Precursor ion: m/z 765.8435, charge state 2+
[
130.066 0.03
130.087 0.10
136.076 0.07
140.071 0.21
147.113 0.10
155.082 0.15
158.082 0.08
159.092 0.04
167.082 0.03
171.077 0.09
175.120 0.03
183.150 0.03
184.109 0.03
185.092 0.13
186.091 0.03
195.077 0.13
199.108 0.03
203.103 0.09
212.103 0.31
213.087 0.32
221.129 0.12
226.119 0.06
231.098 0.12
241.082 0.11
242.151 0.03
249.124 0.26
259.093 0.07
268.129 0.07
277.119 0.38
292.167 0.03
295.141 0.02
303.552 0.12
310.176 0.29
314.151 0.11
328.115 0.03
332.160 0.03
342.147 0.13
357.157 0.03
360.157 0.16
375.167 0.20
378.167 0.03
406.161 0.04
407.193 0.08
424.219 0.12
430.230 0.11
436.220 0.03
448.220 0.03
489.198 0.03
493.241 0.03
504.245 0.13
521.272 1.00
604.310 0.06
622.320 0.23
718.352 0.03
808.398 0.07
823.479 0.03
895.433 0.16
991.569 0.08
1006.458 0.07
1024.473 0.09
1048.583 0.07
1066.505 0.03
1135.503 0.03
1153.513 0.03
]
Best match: ETFEESWTPNYK
ID confidence: firm, 99%
Molecular formula: C70H95N15O24
Monoisotopic mass: 1529.6674 Da
Precursor mass error: +3.3 ppm
Bonds covered: 10 of 11
Protein: Collagen triple helix repeat containing 1 (CTHRC1, F7E4N9)
Residues: 97-108
Measured neutral mass: 1529.672 Da
Assigned peaks:
y1-NH3	130.087
imm. Y	136.076
y1	147.113
imm. W	159.092
int PN-CO	184.109
int TP	199.108
a2	203.103
int PN	212.103
b2-H2O	213.087
int TF-CO	221.129
b2	231.098
int EE-H2O	241.082
int TF	249.124
int EE	259.093
int FE	277.119
y2-H2O	292.167
y2	310.176
int SWT-H2O	357.157
b3-H2O	360.157
int SWT	375.167
b3	378.167
int FEE	406.161
y3-NH3	407.193
y3	424.219
y7 2+	448.220
b4-H2O	489.198
y4-NH3	504.245
y4	521.272
y5-H2O	604.310
y5	622.320
y6	808.398
y7	895.433
y8-H2O	1006.458
y8	1024.473
y9-H2O	1135.503
y9	1153.513

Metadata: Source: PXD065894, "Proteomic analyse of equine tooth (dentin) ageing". Species of origin: Equus caballus. Experimental condition: material: dentin. Peptides were generated by digestion with trypsin. The mass spectrometer used for acquisition was Q Exactive HF.